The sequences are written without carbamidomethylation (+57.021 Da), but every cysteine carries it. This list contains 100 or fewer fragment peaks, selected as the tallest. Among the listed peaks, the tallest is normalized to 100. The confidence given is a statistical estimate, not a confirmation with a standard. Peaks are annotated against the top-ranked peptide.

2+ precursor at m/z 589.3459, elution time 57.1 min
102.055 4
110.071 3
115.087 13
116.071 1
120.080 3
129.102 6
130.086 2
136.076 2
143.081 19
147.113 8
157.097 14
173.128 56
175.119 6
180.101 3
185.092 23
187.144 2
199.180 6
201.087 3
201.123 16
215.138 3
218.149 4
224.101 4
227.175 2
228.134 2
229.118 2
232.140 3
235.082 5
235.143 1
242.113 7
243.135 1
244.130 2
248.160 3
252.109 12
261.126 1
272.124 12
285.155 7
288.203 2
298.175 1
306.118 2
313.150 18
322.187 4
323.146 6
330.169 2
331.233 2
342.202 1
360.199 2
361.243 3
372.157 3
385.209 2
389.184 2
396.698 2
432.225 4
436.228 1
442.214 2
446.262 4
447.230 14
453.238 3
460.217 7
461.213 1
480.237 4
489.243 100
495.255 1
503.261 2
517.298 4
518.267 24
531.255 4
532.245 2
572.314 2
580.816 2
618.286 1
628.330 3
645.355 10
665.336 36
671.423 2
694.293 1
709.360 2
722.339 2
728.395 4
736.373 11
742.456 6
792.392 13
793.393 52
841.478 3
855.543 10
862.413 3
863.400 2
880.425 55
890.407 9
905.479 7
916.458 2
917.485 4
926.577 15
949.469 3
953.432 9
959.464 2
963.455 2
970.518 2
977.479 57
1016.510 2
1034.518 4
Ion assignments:
y1: 175.119
y2: 288.203
y6: 671.423
y7: 742.456
y8: 855.543
y9: 926.577
b2: 252.109
b3: 323.146
b4: 436.228
b2-NH3: 235.082
b3-NH3: 306.118
Imm-H: 110.071
Assignment: NHALANGLVLR (prob. 0.90)
PTMs: none; Elemental formula: C51H88N18O14; Precursor error: +3.8 ppm; Explained intensity: 9%; Cleavages seen: 6 of 10; Neutral mass: 1176.677 Da; Order not shown by the fragments: N1-H2, N6-V9
Likely interfering peptide: AAELM(ox)QADLAK, 2+, precursor 588.80. Ions: b2 143.081, y1 147.113, y2 218.149, b3 272.124, y3 331.233, b4 385.209, y4 446.262, y5 517.298, b5 532.245, y6 645.355, y7 792.392, y8 905.479, y9 1034.518

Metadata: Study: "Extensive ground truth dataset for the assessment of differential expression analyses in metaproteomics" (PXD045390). Proteins were proteolysed with trypsin. Instrument: Orbitrap Exploris 480 (fragmentation by HCD).